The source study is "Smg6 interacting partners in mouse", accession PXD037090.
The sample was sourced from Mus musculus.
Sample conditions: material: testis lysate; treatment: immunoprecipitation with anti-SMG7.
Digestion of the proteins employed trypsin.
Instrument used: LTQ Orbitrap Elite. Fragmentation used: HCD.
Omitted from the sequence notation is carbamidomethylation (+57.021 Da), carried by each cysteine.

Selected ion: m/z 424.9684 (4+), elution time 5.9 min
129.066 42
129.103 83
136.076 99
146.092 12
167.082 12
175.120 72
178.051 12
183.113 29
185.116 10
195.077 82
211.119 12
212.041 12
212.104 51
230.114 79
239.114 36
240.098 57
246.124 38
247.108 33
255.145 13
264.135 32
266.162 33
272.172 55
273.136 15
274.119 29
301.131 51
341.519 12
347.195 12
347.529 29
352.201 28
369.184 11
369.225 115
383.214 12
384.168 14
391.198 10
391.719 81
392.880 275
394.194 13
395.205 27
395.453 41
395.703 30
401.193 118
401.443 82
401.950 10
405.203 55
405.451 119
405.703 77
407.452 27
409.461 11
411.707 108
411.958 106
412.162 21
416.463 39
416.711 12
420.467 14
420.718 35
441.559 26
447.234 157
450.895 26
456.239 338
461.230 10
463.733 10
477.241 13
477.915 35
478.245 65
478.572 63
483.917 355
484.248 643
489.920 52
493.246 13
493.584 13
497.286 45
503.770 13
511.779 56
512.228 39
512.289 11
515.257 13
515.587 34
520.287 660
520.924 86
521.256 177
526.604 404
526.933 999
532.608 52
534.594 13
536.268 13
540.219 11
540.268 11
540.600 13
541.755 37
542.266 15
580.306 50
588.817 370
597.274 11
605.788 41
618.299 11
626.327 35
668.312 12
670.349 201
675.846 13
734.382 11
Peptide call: TQQYHKEREQPPR (prob. 99%)
Mods: none; Molecular formula: C72H113N25O23; Precursor mass error: +0.2 ppm; Protein match: Paraspeckle component 1 (Pspc1, Q8R326); Residues: 251-263; Protein's organism: Mus musculus; Residues whose order the peaks leave open: none
Labelled peaks: 520.287 y8^2, 588.817 y9^2, 456.239 y7^2, 392.880 y9^3, 670.349 y10^2, 447.234 y10^3, 369.225 y3, 136.076 immonium Y, 391.719 y6^2, 230.114 b2, 175.120 y1, 511.779 y8-NH3^2, 272.172 y2, 489.920 y11^3, 532.608 y12^3, 212.104 b2-H2O, 580.306 y9-NH3^2, 497.286 y4, 420.718 precursor-NH3^4, 626.327 y5, 352.201 y3-NH3, 395.205 HKE internal, 420.467 precursor-H2O^4, 536.268 b8^2, 255.145 y2-NH3, 347.195 y8^3, 734.382 y11^2, 185.116 y3^2